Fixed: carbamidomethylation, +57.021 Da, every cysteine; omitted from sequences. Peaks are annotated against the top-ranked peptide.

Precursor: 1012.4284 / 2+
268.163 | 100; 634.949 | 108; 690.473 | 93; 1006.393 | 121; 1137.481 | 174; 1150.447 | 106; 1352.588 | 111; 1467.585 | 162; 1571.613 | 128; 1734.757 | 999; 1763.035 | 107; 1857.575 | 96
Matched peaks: {"y11": 1137.481, "y13": 1352.588, "y14": 1467.585, "y17": 1734.757, "y10-17": 1006.393, "internal PGL": 268.163}
Peptide candidates:
1. SDSPGLDSQNSEASSQDSGR (0.60)
Measured neutral mass: 2022.842 Da

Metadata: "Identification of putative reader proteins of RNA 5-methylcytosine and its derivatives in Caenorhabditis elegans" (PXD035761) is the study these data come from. In terms of species, the sample is from Caenorhabditis elegans. Recorded for this sample: material: whole worm lysate, RNA bait pulldown; time: gravid adult; medium: NGM plates with E. coli HB101. enzyme=trypsin. Measured on Q Exactive. Multiply charged fragments may be listed at their singly charged m/z, since the data were charge-deconvoluted.